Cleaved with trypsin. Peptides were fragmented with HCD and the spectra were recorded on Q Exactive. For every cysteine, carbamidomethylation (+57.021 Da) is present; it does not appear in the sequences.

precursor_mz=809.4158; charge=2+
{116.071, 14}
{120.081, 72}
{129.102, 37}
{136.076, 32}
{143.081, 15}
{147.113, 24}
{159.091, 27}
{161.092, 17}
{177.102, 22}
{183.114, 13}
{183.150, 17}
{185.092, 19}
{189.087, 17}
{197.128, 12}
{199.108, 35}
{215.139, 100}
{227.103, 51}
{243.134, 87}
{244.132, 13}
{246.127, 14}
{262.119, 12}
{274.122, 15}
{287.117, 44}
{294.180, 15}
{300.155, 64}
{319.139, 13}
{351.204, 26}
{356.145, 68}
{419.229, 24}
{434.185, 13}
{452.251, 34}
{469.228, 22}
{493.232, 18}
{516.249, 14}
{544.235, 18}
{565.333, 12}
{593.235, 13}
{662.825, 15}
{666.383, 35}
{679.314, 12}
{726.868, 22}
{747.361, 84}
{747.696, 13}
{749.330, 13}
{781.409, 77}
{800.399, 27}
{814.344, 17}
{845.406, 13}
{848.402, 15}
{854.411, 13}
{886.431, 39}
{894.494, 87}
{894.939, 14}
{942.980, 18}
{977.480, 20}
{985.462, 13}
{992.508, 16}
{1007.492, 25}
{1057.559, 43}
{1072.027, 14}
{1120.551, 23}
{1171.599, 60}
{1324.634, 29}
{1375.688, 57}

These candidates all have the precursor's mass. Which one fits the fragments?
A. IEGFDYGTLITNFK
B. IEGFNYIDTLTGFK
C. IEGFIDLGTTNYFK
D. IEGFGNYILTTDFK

Option B, IEGFNYIDTLTGFK. b and y ions matched in the spectrum: 7 for A, 14 for B, 7 for C and 7 for D.

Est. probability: 99%
Explained peaks: Imm-F = 120.081 | y1-H2O+ = 129.102 | Imm-Y = 136.076 | y1+ = 147.113 | a2+ = 215.139 | b2+ = 243.134 | FN internal = 262.119 | y2+ = 294.180 | b3+ = 300.155 | GFN internal = 319.139 | y3+ = 351.204 | LTGF internal = 419.229 | y4+ = 452.251 | YIDT internal = 493.232 | b5-NH3+ = 544.235 | y5+ = 565.333 | y6+ = 666.383 | y7+ = 781.409 | precursor-H2O++ = 800.399 | y8+ = 894.494 | y9+ = 1057.559 | y10+ = 1171.599 | b12+ = 1324.634 | y12+ = 1375.688